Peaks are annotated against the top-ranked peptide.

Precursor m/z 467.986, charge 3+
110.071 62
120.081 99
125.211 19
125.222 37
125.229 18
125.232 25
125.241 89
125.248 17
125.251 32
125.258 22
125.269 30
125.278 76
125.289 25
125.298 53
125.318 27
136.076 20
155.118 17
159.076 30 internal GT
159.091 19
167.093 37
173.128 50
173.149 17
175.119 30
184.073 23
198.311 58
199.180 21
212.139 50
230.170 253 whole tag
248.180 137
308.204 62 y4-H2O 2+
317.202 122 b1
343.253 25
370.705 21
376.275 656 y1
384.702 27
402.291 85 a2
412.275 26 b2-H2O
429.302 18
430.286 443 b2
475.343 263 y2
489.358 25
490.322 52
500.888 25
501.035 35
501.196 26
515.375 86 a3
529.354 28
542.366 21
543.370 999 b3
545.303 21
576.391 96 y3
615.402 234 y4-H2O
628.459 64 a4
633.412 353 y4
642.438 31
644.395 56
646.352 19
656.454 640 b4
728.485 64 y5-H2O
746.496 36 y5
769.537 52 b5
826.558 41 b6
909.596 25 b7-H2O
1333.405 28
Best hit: (tmt)-SILLIGTVK(tmt) - 0.99
Share of listed intensity explained: 75%
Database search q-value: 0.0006
Order not shown by the fragments: none

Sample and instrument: organism=Gadus morhua. Sample details: material: liver. Proteins were proteolysed with trypsin. Instrument used: Q Exactive. Fragmentation used: HCD.